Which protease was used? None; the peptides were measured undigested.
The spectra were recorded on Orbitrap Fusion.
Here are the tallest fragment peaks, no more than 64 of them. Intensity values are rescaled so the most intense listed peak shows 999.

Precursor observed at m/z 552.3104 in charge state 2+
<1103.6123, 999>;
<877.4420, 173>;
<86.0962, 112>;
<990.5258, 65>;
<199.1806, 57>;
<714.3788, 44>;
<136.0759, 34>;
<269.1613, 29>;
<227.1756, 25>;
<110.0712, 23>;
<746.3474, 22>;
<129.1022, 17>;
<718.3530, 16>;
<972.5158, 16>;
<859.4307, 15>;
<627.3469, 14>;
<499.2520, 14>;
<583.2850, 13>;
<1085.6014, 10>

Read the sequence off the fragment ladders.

The precursor, m/z 552.3104 with charge state 2+, has neutral mass 1102.606 Da.

The y ladder begins at 19.018 (water plus a proton) and is read from the C-terminus:
y2 269.1613: +250.1435 = maybe H + L/I; order not shown
y4 499.2520: +230.0907 = maybe E + T, or M + V; order not shown
y5 627.3469: +128.0949 = K
y6 714.3788: +87.0319 = S
y7 877.4420: +163.0632 = Y
y8 990.5258: +113.0838 = L/I
MH+ minus the last y ion: 113.09 = L/I

b ions in order from the N-terminus, measured from a proton (1.007):
b2 227.1756: +226.1683 = a mass that would fit L/I + L/I
b(n) 972.5158: +745.3402 = residues left unassigned
MH+ - H2O - last b ion: 113.09 = L/I

Joining the ladders at b 972.5158 and y 269.1613: 137.06 = H

What the steps support is LLYSK[230.0907]HL; they leave the rest open. Leu and Ile weigh the same, so both are written L.

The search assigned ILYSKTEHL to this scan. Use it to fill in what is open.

230.0907 Da is TE, whose residues add up to 230.090.
Calculated mass 1102.602 Da; observed 1102.606 Da.

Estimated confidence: near certain
Annotated peaks: 86.0962 = Imm-L/I, 110.0712 = Imm-H, 136.0759 = Imm-Y, 199.1806 = a2, 227.1756 = b2, 269.1613 = y2, 499.2520 = y4, 627.3469 = y5, 714.3788 = y6, 859.4307 = y7-H2O, 877.4420 = y7, 972.5158 = b8, 990.5258 = y8, 1103.6123 = precursor